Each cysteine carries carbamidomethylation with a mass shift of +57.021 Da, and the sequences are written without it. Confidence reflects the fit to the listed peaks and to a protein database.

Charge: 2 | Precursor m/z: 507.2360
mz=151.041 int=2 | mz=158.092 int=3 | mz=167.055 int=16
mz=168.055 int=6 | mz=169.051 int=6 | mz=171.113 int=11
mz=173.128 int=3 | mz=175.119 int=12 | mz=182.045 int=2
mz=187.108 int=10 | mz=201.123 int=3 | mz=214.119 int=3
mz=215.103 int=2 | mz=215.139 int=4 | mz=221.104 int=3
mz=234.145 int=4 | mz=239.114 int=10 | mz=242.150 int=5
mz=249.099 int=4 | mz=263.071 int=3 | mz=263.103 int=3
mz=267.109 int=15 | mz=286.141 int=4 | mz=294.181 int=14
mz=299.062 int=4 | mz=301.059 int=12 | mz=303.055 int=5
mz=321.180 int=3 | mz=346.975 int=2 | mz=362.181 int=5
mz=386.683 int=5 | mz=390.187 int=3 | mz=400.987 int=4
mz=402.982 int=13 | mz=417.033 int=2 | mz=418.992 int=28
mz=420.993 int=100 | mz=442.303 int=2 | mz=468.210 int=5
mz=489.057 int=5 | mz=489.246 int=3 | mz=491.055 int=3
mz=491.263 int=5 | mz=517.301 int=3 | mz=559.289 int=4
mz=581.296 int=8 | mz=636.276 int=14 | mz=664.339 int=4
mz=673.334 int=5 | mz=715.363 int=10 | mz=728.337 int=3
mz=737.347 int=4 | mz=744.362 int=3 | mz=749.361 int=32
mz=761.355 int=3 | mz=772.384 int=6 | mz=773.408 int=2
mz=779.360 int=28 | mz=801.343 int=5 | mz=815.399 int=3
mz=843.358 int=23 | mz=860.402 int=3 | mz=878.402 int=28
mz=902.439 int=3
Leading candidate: AVDM[Oxidation]LM[Oxidation]SSK, probability 90%
Modifications: oxidation on M4 and oxidation on M6
Calculated mass: 1012.4569 Da
Explained intensity: 17%
Backbone bonds with an ion: 6 of 8
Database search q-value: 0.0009
Measured neutral mass: 1012.457 Da
Stretches of unproven order: A1-V2, S8-K9
Peak identities:
mz=151.041 int=2 (?) | mz=158.092 int=3 (?) | mz=167.055 int=16 (?)
mz=168.055 int=6 (?) | mz=169.051 int=6 (?) | mz=171.113 int=11 (b2)
mz=173.128 int=3 (?) | mz=175.119 int=12 (?) | mz=182.045 int=2 (?)
mz=187.108 int=10 (?) | mz=201.123 int=3 (?) | mz=214.119 int=3 (?)
mz=215.103 int=2 (?) | mz=215.139 int=4 (?) | mz=221.104 int=3 (?)
mz=234.145 int=4 (y2) | mz=239.114 int=10 (?) | mz=242.150 int=5 (?)
mz=249.099 int=4 (?) | mz=263.071 int=3 (?) | mz=263.103 int=3 (?)
mz=267.109 int=15 (?) | mz=286.141 int=4 (b3) | mz=294.181 int=14 (?)
mz=299.062 int=4 (?) | mz=301.059 int=12 (?) | mz=303.055 int=5 (?)
mz=321.180 int=3 (y3) | mz=346.975 int=2 (?) | mz=362.181 int=5 (?)
mz=386.683 int=5 (?) | mz=390.187 int=3 (?) | mz=400.987 int=4 (?)
mz=402.982 int=13 (?) | mz=417.033 int=2 (?) | mz=418.992 int=28 (?)
mz=420.993 int=100 (?) | mz=442.303 int=2 (?) | mz=468.210 int=5 (y4)
mz=489.057 int=5 (?) | mz=489.246 int=3 (?) | mz=491.055 int=3 (?)
mz=491.263 int=5 (?) | mz=517.301 int=3 (y5-CH4SO) | mz=559.289 int=4 (?)
mz=581.296 int=8 (y5) | mz=636.276 int=14 (?) | mz=664.339 int=4 (y6-CH4SO)
mz=673.334 int=5 (?) | mz=715.363 int=10 (?) | mz=728.337 int=3 (y6)
mz=737.347 int=4 (?) | mz=744.362 int=3 (?) | mz=749.361 int=32 (?)
mz=761.355 int=3 (?) | mz=772.384 int=6 (?) | mz=773.408 int=2 (?)
mz=779.360 int=28 (y7-CH4SO) | mz=801.343 int=5 (?) | mz=815.399 int=3 (?)
mz=843.358 int=23 (y7) | mz=860.402 int=3 (?) | mz=878.402 int=28 (?)
mz=902.439 int=3 (?)

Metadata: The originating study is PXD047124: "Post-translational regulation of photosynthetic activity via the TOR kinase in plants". In terms of species, the sample is from Nicotiana benthamiana. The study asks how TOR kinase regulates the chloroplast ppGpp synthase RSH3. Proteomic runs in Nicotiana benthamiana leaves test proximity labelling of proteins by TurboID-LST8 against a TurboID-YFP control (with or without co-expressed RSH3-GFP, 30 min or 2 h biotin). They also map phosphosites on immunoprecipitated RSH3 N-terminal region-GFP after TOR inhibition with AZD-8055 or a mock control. Conditions of this sample: material: leaf; treatment: biotin labelling; time: 30 min; extract: streptavidin enrichment of biotinylated proteins. Enzymatic digestion was performed using trypsin. The measurements used Q Exactive as the mass spectrometer and HCD for fragmentation.